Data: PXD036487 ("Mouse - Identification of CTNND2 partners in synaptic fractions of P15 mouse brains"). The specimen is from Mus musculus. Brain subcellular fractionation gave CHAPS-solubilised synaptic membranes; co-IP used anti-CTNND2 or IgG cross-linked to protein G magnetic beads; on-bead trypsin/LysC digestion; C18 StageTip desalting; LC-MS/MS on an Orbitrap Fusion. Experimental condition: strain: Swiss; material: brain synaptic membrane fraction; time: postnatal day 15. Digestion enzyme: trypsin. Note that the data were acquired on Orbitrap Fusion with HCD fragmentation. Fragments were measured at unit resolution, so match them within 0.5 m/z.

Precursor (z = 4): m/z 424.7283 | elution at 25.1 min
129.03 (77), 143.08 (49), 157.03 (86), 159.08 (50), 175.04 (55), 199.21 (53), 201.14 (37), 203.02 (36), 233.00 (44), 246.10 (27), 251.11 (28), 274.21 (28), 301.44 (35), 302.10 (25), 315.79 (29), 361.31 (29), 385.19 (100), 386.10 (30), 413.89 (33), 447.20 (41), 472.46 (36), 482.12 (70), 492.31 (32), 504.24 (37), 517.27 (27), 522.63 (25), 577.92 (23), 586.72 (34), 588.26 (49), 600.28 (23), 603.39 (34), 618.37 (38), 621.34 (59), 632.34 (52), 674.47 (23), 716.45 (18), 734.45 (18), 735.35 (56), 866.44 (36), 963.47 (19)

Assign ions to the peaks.
y1 +R: 175.04
y2 +V: 274.21
y4 +NE: 517.27
y5 +D: 632.34
y7 +PH: 866.44
y8 +P: 963.47
y8²⁺: 482.12
b4: 492.31
b6-NH3: 716.45

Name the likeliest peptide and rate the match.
{"QLLHQLPPHDNEVR": 0.99}

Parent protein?
Prickle-like protein 2 (Prickle2, Q80Y24), residues 75 to 88.

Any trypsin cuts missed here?
No missed cleavages.

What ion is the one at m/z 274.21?
That peak, m/z 274.21, is y2: the last 2 residues (VR), charge 1+.